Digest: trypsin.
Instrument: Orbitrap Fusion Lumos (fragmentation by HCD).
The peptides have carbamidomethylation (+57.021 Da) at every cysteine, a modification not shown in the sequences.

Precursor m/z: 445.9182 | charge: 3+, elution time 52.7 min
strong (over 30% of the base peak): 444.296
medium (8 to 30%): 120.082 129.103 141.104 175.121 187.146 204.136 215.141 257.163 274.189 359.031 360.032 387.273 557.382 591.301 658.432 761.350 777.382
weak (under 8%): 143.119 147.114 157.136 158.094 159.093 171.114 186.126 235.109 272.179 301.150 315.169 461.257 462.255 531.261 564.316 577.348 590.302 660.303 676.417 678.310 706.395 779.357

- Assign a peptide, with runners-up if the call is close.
  GKN[Deamidated]FTETIGIVR (prob. 98%)

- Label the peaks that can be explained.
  {"175.12": "y_1", "274.19": "y_2", "387.27": "y_3", "444.30": "y_4", "557.38": "y_5", "658.43": "y_6", "186.13": "b_2", "301.15": "b_3", "678.31": "b_6", "779.36": "b_7", "158.09": "y_1-NH3", "257.16": "y_2-NH3", "531.26": "b_5-H2O", "660.30": "b_6-H2O", "761.35": "b_7-H2O", "143.12": "internal-IG-CO", "171.11": "internal-IG", "187.15": "internal-TI-CO", "215.14": "internal-TI", "120.08": "F immonium"}

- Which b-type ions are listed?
  b2, b3, b6 and b7.

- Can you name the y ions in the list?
  y1, y2, y3, y4, y5 and y6.

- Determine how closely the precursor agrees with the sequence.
  +10.0 ppm, based on a calculated m/z of 445.9137.